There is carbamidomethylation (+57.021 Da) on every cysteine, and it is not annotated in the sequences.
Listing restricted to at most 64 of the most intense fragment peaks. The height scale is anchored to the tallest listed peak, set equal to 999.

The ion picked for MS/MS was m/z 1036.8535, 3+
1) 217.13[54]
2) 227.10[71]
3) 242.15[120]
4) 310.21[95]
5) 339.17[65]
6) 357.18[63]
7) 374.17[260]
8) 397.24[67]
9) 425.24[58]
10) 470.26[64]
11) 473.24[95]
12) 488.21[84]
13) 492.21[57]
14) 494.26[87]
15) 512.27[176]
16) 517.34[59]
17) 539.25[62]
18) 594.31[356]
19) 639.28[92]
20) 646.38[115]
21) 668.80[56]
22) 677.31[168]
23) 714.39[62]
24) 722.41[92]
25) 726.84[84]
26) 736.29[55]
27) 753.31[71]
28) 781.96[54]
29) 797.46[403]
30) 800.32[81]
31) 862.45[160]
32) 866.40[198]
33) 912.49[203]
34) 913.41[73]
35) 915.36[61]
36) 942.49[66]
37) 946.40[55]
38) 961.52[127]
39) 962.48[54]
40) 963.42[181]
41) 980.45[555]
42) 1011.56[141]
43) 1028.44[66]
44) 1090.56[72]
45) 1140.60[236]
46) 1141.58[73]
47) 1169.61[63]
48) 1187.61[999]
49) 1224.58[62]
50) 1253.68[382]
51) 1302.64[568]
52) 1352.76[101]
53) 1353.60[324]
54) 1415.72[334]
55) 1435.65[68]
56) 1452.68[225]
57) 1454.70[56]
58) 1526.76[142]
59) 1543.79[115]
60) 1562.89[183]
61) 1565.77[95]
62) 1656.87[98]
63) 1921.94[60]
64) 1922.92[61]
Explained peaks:
517.34	y4
646.38	y5
862.45	y7
961.52	y8
1090.56	y9
1187.61	y10
594.31	y10²⁺
1302.64	y11
1415.72	y12
1543.79	y13
1656.87	y14
492.21	b5
639.28	b6
753.31	b7
866.40	b8
980.45	b9
1224.58	b11
1353.60	b12
1452.68	b13
1565.77	b14
1921.94	b17
1169.61	y10-H2O
1526.76	y13-NH3
736.29	b7-NH3
963.42	b9-NH3
1435.65	b13-NH3
227.10	int. PE
242.15	int. LQ
357.18	int. QID
374.17	int. PFE
470.26	int. EVLQ
473.24	int. PFEV
488.21	int. NPFE
714.39	int. PFEVLQ
Candidate: PGSSYFNLNPFEVLQIDPEVTDEEIKK (99%)
Chemical formula: C141H214N32O47
Monoisotopic mass: 3107.5339 Da
Explained intensity: 64%
Protein match: DnaJ homolog subfamily C member 8 (DNAJC8, O75937)
Position in protein: 49-75
Protein's organism: Homo sapiens

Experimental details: Sampled organism(s): Homo sapiens. Sample details: run type: fraction series; strain: Hep3B; material: cells; health: hepatocellular carcinoma; method: Q Exactive, data-dependent LC-MS/MS; fraction: fraction 13. Fragmentation by HCD.